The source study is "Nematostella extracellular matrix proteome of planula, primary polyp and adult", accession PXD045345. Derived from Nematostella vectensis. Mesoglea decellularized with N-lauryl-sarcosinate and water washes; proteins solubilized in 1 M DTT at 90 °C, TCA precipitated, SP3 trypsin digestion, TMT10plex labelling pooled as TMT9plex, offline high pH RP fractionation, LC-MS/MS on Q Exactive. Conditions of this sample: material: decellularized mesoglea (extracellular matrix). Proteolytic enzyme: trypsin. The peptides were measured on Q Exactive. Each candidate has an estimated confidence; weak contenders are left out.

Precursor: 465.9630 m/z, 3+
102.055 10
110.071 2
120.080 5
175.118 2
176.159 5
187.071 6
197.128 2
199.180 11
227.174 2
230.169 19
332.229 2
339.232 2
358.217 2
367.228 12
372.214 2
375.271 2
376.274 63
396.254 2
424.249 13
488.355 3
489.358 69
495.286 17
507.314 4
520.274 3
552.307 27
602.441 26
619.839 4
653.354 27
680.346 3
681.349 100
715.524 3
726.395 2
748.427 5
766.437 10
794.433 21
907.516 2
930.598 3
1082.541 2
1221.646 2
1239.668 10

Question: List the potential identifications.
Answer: [+229.1629]-HGAGEIIIK[+229.1629] (confident, 99%)

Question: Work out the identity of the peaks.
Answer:
| m/z | ion |
|---|---|
| 681.35 | b_5 |
| 489.36 | y_2 |
| 376.27 | y_1 |
| 552.31 | b_4 |
| 653.35 | a_5 |
| 602.44 | y_3 |
| 794.43 | b_6 |
| 230.17 | cleaved tag |
| 495.29 | b_3 |
| 424.25 | b_2 |
| 367.23 | b_1 |
| 199.18 | internal II-CO |
| 766.44 | a_6 |
| 102.06 | imm E |
| 187.07 | internal GE |
| 715.52 | y_4 |
| 907.52 | b_7 |
| 227.17 | internal II |
| 396.25 | a_2 |
| 339.23 | a_1 |
| 110.07 | imm H |

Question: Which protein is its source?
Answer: Cyclic nucleotide-binding domain-containing protein (NEMVEDRAFT_v1g83866, A7RJW7), residues 151 to 159.

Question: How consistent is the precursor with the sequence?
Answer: theoretical_mz=465.9623; error=+1.5 ppm.

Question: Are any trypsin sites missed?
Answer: No missed sites.